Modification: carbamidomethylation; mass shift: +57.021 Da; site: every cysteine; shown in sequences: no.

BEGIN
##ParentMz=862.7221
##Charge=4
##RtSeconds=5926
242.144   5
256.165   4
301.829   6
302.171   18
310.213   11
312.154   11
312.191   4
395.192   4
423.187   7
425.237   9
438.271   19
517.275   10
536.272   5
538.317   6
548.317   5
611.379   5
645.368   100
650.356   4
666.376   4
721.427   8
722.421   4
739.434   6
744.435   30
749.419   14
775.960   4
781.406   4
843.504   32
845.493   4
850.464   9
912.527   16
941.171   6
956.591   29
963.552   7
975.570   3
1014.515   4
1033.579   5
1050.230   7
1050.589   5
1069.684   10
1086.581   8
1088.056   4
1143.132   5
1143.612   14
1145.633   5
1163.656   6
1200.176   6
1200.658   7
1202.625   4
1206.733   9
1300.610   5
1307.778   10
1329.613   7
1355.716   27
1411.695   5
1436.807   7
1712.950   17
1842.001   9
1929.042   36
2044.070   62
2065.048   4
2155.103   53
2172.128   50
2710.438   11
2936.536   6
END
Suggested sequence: SLTPIVQPDVLIQDSEYLETHLIVVPSSARK [high, 99%]
PTMs: none; Elemental formula: C155H255N39O49; Calculated monoisotopic mass: 3446.8661 Da; Backbone bonds with an ion: 20 of 30; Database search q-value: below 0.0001; Source protein: V-type proton ATPase subunit C (SMACR_08457, A0A8S8ZI23); Protein positions: 166-196; Species: Sordaria macrospora; Order not fixed by the main ion series: S1-T3, P4-I5, P8-V10, Y17-L18, S27-K31
Assigned peaks: b3 (302.17) | internal-PIV (310.21) | internal-PDV (312.15) | internal-LTP (312.19) | internal-PDVL (425.24) | internal-PIVQ (438.27) | y5 (548.32) | b6 (611.38) | y6 (645.37) | b7-H2O (721.43) | b7-NH3 (722.42) | b7 (739.43) | y7 (744.44) | y8 (843.50) | y9 (956.59) | b10 (1050.59) | y10 (1069.68) | y19++ (1086.58) | y20++ (1143.13) | b11 (1163.66) | y11 (1206.73) | y12 (1307.78) | y13 (1436.81) | y15 (1712.95) | y16 (1842.00) | y17 (1929.04) | y18 (2044.07) | y19-NH3 (2155.10) | y19 (2172.13) | y26 (2936.54)

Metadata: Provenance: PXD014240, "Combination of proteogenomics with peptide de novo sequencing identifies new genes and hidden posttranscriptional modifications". The sample was obtained from Sordaria macrospora. Conditions of this sample: strain: R19027 (wild type); genotype: wild type; genome: PRJNA391581; material: mycelium; time: 7 days; medium: BMM liquid medium; method: trypsin digestion, pH 8. The protease here was trypsin.